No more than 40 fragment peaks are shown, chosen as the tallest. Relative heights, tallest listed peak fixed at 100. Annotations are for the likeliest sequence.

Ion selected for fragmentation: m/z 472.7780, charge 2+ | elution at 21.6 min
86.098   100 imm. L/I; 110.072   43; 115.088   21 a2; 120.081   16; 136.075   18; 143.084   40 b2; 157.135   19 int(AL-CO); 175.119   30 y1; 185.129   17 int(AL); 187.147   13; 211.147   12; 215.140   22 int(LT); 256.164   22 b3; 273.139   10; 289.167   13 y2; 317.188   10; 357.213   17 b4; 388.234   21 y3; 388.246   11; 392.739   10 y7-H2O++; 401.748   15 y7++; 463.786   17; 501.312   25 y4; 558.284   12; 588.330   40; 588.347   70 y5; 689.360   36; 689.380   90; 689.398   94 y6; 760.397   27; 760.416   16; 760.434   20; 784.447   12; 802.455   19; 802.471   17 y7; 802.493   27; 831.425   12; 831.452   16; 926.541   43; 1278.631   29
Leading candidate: AALTSLVNR 0.99
Modified residues: none
Formula: C40H73N13O13
Monoisotopic mass: 943.5451 Da
Error: -3.8 ppm
Matched intensity: 50%
Bond coverage: 7 of 8
Species: Streptomyces globisporus
Measured neutral mass: 943.541 Da
Stretches of unproven order: none

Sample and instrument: Source species: Streptomyces globisporus. Sample details: material: mycelium; setting: rhizosphere isolate of wild medicinal plants; medium: ISP-4 broth; time: 3 days growth; extract: intracellular proteins, tryptic digest. Cleavage enzyme: trypsin. Instrument: TripleTOF 5600.